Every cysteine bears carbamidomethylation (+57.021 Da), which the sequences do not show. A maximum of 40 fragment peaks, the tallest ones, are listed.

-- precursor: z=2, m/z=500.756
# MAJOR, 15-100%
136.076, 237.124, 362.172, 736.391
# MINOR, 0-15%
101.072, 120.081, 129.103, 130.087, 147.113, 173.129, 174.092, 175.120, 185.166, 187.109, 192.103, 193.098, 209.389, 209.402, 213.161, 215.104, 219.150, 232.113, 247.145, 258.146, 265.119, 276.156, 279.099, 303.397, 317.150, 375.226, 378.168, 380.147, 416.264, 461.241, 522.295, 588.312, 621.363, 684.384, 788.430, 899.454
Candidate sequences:
1. TYDVFVEK	0.99
Modifications: none
Elemental formula: C47H69N9O15
Intensity explained: 78%
Cleavages seen: 7 of 7
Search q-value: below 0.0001
Neutral mass: 999.497 Da
Fragment ions: 237.124 is a2, 736.391 is y6, 362.172 is internal DVF, 136.076 is immonium Y, 522.295 is y4, 276.156 is y2, 621.363 is y5, 120.081 is immonium F, 375.226 is y3, 258.146 is y2-H2O, 215.104 is internal DV, 147.113 is y1, 265.119 is b2, 899.454 is y7, 129.103 is y1-H2O, 247.145 is internal VF, 380.147 is b3, 461.241 is internal DVFV, 219.150 is internal VF-CO, 130.087 is y1-NH3, 279.099 is internal YD, 187.109 is internal DV-CO, 378.168 is internal YDV

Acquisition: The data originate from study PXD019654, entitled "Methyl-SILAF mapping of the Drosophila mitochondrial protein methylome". The sample originates from Drosophila melanogaster. The sample was digested using trypsin. Fragment ions were generated by HCD.